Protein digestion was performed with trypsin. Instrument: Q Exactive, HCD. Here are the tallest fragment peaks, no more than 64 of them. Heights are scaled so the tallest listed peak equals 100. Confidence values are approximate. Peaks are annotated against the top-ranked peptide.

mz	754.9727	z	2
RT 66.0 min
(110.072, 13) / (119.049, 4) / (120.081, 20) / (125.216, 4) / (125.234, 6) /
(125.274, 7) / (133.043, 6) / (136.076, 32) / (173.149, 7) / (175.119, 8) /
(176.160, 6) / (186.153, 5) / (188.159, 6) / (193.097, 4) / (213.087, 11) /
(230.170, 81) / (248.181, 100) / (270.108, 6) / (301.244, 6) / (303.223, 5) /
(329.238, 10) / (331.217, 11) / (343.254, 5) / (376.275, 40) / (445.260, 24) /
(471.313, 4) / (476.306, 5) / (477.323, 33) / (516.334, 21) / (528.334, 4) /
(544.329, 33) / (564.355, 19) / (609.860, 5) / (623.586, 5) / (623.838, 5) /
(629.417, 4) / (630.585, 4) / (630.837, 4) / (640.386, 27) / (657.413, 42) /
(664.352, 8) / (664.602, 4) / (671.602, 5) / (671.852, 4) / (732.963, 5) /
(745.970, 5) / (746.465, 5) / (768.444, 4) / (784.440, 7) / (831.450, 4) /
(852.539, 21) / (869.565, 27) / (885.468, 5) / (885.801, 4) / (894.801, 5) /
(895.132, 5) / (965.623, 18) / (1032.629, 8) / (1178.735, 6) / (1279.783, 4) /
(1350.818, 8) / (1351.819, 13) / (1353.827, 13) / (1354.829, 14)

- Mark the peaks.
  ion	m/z
y_1 +K[TMT6plex]	376.275
y_2 +T	477.323
y_3 +Y	640.386
y_5 +VL	852.539
y_6 +L	965.623
y_8 +NV	1178.735
b_1 +[TMT6plex]-T	331.217
b_2 +N	445.260
b_3 +V	544.329
b_4 +L	657.413
b_6 +VL	869.565
b_7 +Y	1032.629
a_1	303.223
a_3	516.334
a_4	629.417
parent-H2O^2	745.970
parent-NH3^2	746.465
Imm-Y	136.076
whole tag	230.170

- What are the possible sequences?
  [TMT6plex]-TNVLVLYTK[TMT6plex]
Certainty: 99%

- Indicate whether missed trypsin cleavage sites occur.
  There are none.

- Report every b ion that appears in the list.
  b1, b2, b3, b4, b6 and b7.